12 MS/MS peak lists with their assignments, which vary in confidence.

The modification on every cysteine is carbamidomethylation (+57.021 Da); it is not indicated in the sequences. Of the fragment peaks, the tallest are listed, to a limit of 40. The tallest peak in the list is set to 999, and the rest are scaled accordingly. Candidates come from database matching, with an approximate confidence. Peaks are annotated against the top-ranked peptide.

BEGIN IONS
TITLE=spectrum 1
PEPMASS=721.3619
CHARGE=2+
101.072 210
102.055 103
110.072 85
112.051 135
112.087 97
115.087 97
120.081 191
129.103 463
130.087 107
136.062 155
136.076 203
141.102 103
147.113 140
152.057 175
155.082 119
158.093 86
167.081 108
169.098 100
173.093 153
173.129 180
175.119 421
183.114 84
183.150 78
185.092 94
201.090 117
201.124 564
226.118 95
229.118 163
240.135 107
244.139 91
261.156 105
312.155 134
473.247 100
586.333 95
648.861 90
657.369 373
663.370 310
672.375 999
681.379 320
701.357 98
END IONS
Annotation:
imm E: 102.055
imm R-NH3: 112.087
imm Y: 136.076
y1-NH3: 158.093
a2: 173.129
y1: 175.119
b2-H2O: 183.114
b2: 201.124
b3-H2O: 240.135
precursor-H3PO4²⁺: 672.375
Assignment: SIGT(ph)AVYVAPEVR
Match probability: 30%
Also possible: S(ph)IGTAVYVAPEVR (confidence 10%)
The peaks do not settle the modification site.
Neutral mass: 1440.709 Da

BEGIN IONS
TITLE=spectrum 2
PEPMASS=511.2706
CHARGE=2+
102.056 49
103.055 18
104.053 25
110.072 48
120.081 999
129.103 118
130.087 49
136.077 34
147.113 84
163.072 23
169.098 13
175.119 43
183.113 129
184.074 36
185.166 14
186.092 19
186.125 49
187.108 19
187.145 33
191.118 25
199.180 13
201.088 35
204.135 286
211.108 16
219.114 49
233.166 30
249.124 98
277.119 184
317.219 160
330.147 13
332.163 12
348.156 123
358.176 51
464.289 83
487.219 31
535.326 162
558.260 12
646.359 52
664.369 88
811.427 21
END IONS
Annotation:
imm E: 102.056
imm F: 120.081
y1-H2O: 129.103
y1-NH3: 130.087
y1: 147.113
a2: 183.113
y2-H2O: 186.125
y2-NH3: 187.108
internal AF-CO: 191.118
internal EA: 201.088
y2: 204.135
b2: 211.108
internal AF: 219.114
internal FE-CO: 249.124
internal FE: 277.119
y3: 317.219
internal FEA-H2O: 330.147
internal FEA: 348.156
b3: 358.176
y4: 464.289
b4: 487.219
y5: 535.326
b5: 558.260
y6-H2O: 646.359
y6: 664.369
y7: 811.427
Assignment: (pyro)-QVFEAFLGK
Match probability: 99%
Monoisotopic mass: 1020.5280 Da | Error: -1.4 ppm | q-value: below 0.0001 | Neutral mass: 1020.527 Da

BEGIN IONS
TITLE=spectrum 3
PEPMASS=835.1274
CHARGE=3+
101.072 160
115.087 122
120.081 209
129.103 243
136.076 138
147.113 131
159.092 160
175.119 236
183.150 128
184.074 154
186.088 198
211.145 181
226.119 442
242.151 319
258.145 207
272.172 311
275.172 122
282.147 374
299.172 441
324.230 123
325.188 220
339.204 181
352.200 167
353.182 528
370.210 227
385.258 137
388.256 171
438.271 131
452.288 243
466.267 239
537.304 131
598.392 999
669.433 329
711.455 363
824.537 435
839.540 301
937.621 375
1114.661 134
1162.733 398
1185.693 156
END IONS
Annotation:
imm Q: 101.072
y1: 175.119
y2: 272.172
internal INP: 325.188
internal PQL: 339.204
y3: 385.258
internal PQLL: 452.288
y6: 711.455
y7: 824.537
y8: 937.621
y10: 1162.733
Assignment: EAELAKDDIEINPQLLINVLPR
Match probability: 90%
Monoisotopic mass: 2502.3694 Da | Error: -3.6 ppm | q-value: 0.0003 | Neutral mass: 2502.360 Da

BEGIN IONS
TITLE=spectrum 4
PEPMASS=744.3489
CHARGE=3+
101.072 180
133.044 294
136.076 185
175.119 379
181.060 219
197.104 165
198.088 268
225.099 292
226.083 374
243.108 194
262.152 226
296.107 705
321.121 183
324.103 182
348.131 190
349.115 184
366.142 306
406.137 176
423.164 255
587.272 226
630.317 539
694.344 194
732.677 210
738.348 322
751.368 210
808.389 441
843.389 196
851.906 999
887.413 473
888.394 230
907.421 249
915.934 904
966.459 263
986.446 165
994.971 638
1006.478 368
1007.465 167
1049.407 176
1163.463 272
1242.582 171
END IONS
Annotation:
a1: 101.072
imm Y: 136.076
y1: 175.119
b2-H2O: 225.099
b2-NH3: 226.083
b2: 243.108
y10²⁺: 630.317
y11²⁺: 694.344
precursor-H2O³⁺: 738.348
y12²⁺: 751.368
y13²⁺: 808.389
y14-NH3²⁺: 843.389
y14²⁺: 851.906
y16-NH3²⁺: 907.421
y16²⁺: 915.934
y17²⁺: 966.459
y18²⁺: 994.971
y8: 1006.478
Assignment: QNGTGASNNQPRPTNYQNNR
Match probability: 99%
Monoisotopic mass: 2230.0224 Da | Error: +1.1 ppm | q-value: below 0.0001 | Neutral mass: 2230.025 Da

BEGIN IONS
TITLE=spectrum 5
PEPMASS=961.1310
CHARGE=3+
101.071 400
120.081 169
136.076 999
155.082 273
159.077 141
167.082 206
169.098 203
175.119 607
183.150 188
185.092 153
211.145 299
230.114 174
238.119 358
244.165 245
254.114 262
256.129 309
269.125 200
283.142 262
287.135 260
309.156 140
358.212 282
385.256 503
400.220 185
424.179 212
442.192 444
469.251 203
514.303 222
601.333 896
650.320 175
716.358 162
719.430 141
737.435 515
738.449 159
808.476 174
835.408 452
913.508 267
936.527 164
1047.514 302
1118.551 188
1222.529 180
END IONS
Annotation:
imm Q: 101.071
imm F: 120.081
imm Y: 136.076
b2: 159.077
y1: 175.119
internal SPA-H2O: 238.119
internal SPA: 256.129
b3-H2O: 269.125
internal PAN: 283.142
b3: 287.135
internal PLF: 358.212
y3: 385.256
b4: 400.220
internal PLFYE: 650.320
y7-H3PO4: 737.435
y8-H3PO4: 808.476
y7: 835.408
y10-H3PO4: 936.527
Assignment: ASQLASSPLFYEPSSPANGAAPVSS(ph)PLR
Match probability: 75%
Also possible: ASQLASSPLFYEPSSPANGAAPVS(ph)SPLR (confidence 15%)
The peaks do not settle the modification site.
Neutral mass: 2880.371 Da

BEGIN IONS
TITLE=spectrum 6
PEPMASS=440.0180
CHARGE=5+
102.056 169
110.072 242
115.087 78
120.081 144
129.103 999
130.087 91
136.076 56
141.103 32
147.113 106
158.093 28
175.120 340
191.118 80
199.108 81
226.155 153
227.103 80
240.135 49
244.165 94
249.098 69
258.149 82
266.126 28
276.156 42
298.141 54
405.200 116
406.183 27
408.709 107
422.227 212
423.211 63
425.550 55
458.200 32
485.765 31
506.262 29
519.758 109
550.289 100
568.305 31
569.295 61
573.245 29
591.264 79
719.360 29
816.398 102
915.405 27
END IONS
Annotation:
imm E: 102.056
a2: 115.087
y1-H2O: 129.103
y1-NH3: 130.087
y1: 147.113
b5-H2O²⁺: 240.135
y2-H2O: 258.149
y2: 276.156
internal PEA: 298.141
y3: 405.200
y7²⁺: 408.709
b6: 568.305
y5-H2O: 573.245
y5: 591.264
y6: 719.360
Assignment: AAKPEAPKEEEEAPKEGEEK
Match probability: 90%
Monoisotopic mass: 2195.0594 Da | Error: -2.6 ppm | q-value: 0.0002 | Neutral mass: 2195.054 Da

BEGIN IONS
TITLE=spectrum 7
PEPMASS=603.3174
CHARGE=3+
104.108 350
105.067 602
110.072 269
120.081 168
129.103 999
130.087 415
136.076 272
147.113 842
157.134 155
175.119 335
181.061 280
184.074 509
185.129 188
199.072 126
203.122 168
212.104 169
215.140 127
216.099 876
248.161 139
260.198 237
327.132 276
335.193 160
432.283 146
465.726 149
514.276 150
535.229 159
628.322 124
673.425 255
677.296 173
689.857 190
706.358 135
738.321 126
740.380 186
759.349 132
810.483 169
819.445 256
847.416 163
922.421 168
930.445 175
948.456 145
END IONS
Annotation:
y1-H2O: 129.103
y1-NH3: 130.087
y1: 147.113
b2-NH3: 199.072
b2: 216.099
y2: 248.161
y3: 335.193
y12²⁺: 689.857
y6: 706.358
y13²⁺: 740.380
y7: 819.445
Assignment: SQITSSQEKIEELSTK
Match probability: 99%
Monoisotopic mass: 1806.9211 Da | Error: +5.1 ppm | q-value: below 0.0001 | Neutral mass: 1806.930 Da

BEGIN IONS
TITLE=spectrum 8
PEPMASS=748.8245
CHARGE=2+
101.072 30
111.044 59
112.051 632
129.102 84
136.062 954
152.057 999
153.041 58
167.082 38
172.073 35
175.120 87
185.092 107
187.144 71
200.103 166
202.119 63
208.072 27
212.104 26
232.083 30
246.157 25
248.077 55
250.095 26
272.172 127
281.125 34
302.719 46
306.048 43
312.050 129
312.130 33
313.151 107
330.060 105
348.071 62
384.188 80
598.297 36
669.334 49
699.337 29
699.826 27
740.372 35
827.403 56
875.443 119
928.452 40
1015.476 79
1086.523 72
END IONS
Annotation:
imm Q: 101.072
b2-H2O: 167.082
y1: 175.120
b2: 185.092
y2: 272.172
b3: 313.151
b4: 384.188
y5-H3PO4: 598.297
y6-H3PO4: 669.334
y7-H3PO4: 740.372
y8-H3PO4: 827.403
y9-H3PO4: 928.452
y10-H3PO4: 1015.476
y11-H3PO4: 1086.523
Assignment: (ac)-AAQASTSAAQS(ph)EPR
Match probability: 98%
Monoisotopic mass: 1495.6304 Da | Error: +2.7 ppm | Neutral mass: 1495.634 Da

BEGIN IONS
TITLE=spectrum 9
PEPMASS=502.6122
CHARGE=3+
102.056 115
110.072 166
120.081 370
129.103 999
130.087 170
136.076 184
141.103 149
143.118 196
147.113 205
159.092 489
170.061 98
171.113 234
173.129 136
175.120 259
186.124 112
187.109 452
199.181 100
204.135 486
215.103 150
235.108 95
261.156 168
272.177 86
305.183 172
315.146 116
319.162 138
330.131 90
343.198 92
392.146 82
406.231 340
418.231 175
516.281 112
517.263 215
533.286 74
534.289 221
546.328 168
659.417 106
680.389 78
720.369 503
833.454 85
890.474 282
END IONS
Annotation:
imm E: 102.056
imm F: 120.081
y1-H2O: 129.103
y1-NH3: 130.087
y1: 147.113
y2-H2O: 186.124
y2-NH3: 187.109
y2: 204.135
y3: 319.162
internal DVD: 330.131
b3: 343.198
internal DFE: 392.146
y4: 418.231
y5: 546.328
y6: 659.417
Assignment: KDVDFELIKVDGK
Match probability: 99%
Monoisotopic mass: 1504.8137 Da | Error: +0.7 ppm | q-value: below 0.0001 | Neutral mass: 1504.815 Da

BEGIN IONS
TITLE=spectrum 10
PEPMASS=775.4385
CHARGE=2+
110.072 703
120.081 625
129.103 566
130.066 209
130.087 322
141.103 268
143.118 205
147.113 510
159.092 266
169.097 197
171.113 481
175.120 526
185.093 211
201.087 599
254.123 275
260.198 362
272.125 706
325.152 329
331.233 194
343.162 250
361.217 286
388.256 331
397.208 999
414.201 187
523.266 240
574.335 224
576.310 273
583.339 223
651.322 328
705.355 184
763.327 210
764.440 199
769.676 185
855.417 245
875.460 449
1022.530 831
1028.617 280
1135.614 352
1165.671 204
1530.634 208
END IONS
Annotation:
imm H: 110.072
y1-H2O: 129.103
y1-NH3: 130.087
y1: 147.113
b2: 201.087
y2: 260.198
b3: 272.125
y3: 331.233
y4: 388.256
y11-H2O²⁺: 574.335
y11²⁺: 583.339
y10: 1028.617
y11: 1165.671
Assignment: AEAIHTQQGLLGALK
Match probability: 99%
Monoisotopic mass: 1548.8624 Da | Error: +0.0 ppm | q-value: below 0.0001 | Neutral mass: 1548.862 Da

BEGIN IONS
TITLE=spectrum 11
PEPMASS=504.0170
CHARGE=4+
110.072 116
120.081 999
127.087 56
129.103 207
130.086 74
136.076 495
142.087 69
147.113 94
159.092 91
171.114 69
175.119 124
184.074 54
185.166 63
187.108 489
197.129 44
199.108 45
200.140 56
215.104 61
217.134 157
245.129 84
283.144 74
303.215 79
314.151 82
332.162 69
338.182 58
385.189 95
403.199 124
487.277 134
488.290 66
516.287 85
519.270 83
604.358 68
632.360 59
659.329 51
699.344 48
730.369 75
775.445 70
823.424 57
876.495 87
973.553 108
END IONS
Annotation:
imm H: 110.072
imm F: 120.081
y1-H2O: 129.103
y1-NH3: 130.086
imm Y: 136.076
y1: 147.113
internal PT-CO: 171.114
a2: 187.108
internal VP: 197.129
internal PT: 199.108
b2: 215.104
internal PF-CO: 217.134
internal PF: 245.129
internal PFS-H2O: 314.151
internal PFS: 332.162
internal SHL: 338.182
internal PFSA: 403.199
y8²⁺: 487.277
internal PTYSHL: 699.344
b7: 730.369
y6: 775.445
y7: 876.495
y8: 973.553
Assignment: DVPFSAIYFPTYSHLKK
Match probability: 90%
Monoisotopic mass: 2012.0407 Da | Error: -0.9 ppm | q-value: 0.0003 | Neutral mass: 2012.039 Da

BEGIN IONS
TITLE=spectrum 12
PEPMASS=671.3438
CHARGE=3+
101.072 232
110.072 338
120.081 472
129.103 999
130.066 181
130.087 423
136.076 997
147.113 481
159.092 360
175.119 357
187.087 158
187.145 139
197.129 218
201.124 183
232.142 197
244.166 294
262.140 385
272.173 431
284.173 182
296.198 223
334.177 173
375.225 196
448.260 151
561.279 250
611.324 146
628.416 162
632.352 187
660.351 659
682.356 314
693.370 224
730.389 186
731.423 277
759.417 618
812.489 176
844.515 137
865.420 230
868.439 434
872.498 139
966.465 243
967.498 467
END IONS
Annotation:
imm F: 120.081
y1-H2O: 129.103
y1-NH3: 130.087
y1: 147.113
imm W: 159.092
y2-NH3: 201.124
y8: 812.489
Assignment: KGEPPFNWDEPSPVLTAK
Match probability: 60%
Neutral mass: 2011.010 Da

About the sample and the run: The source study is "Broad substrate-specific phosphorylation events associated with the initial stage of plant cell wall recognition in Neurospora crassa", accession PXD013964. The sample under study is from Neurospora crassa. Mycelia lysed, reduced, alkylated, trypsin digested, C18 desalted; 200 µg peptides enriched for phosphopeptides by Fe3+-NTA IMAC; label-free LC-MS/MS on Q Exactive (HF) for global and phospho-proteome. Proteins were subjected to digestion with trypsin.